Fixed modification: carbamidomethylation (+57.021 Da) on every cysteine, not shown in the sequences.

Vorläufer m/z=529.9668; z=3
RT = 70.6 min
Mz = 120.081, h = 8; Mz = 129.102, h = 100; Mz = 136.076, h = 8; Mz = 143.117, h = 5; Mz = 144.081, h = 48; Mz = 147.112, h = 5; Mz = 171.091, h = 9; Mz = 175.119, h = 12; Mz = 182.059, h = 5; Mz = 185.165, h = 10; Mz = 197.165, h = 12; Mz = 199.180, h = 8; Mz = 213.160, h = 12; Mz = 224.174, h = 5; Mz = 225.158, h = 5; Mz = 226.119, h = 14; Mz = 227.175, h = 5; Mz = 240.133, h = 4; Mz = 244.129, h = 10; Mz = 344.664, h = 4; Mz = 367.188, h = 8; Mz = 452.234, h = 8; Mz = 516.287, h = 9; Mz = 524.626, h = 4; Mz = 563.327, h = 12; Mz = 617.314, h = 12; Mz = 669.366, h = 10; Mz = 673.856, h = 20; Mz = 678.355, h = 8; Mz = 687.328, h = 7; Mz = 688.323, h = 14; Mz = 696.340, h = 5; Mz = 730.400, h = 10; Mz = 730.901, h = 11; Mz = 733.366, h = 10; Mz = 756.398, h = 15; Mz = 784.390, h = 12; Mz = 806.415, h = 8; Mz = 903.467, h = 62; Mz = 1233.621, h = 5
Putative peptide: KLLSDKPQDFQIR, 0.99
PTMs: none; Formula: C71H118N20O21; Calculated mass: 1586.8780 Da; Precursor error: +0.3 ppm; Explained intensity: 36%; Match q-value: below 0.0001; Source protein: Dysferlin (Dysf, Q9ESD7); Position in protein: 213-225; Organism: Mus musculus; Residues whose order the peaks leave open: S4-D5, F10-I12
Annotation:
* 903.467 = y7
* 673.856 = y11++
* 175.119 = y1
* 563.327 = y4
* 617.314 = y10++
* 730.901 = y12++ M+1
* 730.400 = y12++
* 516.287 = y8++
* 452.234 = y7++
* 678.355 = y5
* 806.415 = y6
* 120.081 = imm F
* 225.158 = b2-NH3
* 1233.621 = y10
* 224.174 = b2-H2O

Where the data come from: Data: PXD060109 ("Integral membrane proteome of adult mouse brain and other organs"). The material is from Mus musculus. Sample conditions: genotype: wild type; material: heart; extract: integral membrane fraction (carbonate-extracted); time: adult. Protein cleavage by trypsin.